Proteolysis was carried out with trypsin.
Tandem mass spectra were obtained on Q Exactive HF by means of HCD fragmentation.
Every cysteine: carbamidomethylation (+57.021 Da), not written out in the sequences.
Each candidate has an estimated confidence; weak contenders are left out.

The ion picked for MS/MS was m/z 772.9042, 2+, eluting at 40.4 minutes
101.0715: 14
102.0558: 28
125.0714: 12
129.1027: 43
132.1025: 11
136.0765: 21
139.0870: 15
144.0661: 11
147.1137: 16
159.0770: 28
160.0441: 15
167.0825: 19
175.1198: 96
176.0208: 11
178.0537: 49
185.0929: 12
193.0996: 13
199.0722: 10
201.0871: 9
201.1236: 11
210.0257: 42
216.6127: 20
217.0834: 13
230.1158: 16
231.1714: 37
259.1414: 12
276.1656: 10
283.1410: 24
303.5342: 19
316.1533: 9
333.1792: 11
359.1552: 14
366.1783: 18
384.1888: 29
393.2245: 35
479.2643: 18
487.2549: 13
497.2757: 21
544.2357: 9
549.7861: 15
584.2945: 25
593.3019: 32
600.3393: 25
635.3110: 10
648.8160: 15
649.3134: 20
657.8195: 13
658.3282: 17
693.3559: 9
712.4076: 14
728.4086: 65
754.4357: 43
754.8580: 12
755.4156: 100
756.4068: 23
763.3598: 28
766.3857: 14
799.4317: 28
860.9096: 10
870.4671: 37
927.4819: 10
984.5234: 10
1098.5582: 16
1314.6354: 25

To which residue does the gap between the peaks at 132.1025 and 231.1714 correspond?
The distance between the peaks is 99.0689, which fits the residue mass of valine (V), 99.0684.

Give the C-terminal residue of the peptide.
L/I (leucine or isoleucine).

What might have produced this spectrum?
SAAEKIQAAGGNSEVI [0.99]

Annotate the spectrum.
immonium Q = 101.0715 | immonium E = 102.0558 | y(1) = 132.1025 | b(2) = 159.0770 | b(3) = 230.1158 | y(2) = 231.1714 | SEV internal = 316.1533 | b(4) = 359.1552 | b(5) = 487.2549 | b(12)++ = 549.7861 | b(13)-H2O++ = 584.2945 | b(13)++ = 593.3019 | b(6) = 600.3393 | b(14)-H2O++ = 648.8160 | b(14)-NH3++ = 649.3134 | b(14)++ = 657.8195 | b(8) = 799.4317 | b(9) = 870.4671 | b(10) = 927.4819 | b(11) = 984.5234 | b(12) = 1098.5582 | b(14) = 1314.6354